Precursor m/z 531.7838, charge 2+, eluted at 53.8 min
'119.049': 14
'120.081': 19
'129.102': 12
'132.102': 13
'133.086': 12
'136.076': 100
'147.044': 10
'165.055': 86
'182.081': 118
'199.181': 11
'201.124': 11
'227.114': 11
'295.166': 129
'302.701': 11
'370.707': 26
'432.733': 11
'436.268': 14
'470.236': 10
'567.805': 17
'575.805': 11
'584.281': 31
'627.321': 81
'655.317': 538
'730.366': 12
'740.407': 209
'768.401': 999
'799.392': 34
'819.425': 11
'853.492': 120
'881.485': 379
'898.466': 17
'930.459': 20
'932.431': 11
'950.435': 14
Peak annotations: imm. Y 136.076; y1 182.081; b2-NH3 227.114; y2 295.166; b8-NH3(2+) 432.733; b4 470.236; b5 584.281; a6 627.321; b6 655.317; a7 740.407; b7 768.401; y7 819.425; a8 853.492; b8 881.485
Match: SRPENAIIY (high, 99%)
Mods: none; Mass error: +2.3 ppm; Matched intensity: 88%; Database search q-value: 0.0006; Precursor neutral mass: 1061.553 Da; Residues the ladder does not order: S1-R2, P3-E4

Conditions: organism=Homo sapiens. Sample details: material: primary tumor tissue (colon); clinical group: colorectal adenocarcinoma; extract: HLA class I peptides (W6/32 immunoprecipitation). Digestion enzyme: none used. The mass spectrometer was Orbitrap Ascend.